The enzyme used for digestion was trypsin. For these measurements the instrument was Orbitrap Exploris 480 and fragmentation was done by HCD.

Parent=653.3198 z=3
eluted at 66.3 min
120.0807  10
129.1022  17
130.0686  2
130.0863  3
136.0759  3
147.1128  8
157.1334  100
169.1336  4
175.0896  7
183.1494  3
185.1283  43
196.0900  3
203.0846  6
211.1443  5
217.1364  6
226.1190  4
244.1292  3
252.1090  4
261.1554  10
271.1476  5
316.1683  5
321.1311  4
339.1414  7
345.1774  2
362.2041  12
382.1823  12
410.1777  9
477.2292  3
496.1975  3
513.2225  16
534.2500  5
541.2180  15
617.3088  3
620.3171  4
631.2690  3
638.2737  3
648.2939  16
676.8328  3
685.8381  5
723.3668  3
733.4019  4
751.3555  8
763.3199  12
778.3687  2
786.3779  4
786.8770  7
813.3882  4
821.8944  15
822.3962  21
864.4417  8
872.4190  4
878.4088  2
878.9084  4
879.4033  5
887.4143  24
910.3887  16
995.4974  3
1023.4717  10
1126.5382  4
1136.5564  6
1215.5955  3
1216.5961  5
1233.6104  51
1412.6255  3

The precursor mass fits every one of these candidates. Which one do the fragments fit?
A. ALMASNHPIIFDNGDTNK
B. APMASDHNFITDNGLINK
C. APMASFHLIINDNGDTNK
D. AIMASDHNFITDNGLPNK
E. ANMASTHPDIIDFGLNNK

A: ALMASNHPIIFDNGDTNK.

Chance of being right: 99%
What each peak is:
147.1128,y1
261.1554,y2
362.2041,y3
477.2292,y4
534.2500,y5
648.2939,y6
763.3199,y7
910.3887,y8
1023.4717,y9
1136.5564,y10
1233.6104,y11
617.3088,y11^2
685.8381,y12^2
786.3779,y14^2
821.8944,y15^2
887.4143,y16^2
185.1283,b2
316.1683,b3
822.3962,b8
129.1022,y1-18
130.0863,y1-17
244.1292,y2-17
345.1774,y3-17
631.2690,y6-17
1215.5955,y11-18
676.8328,y12-18^2
813.3882,y15-17^2
878.4088,y16-18^2
878.9084,y16-17^2
157.1334,a2
175.0896,internal MA-28
183.1494,internal PI-28
203.0846,internal MA
211.1443,internal PI
252.1090,internal NH
321.1311,internal SNH-18
339.1414,internal SNH
410.1777,internal ASNH
120.0807,Imm-F
879.4033,y16-17^2 iso1
1216.5961,y11-18 iso1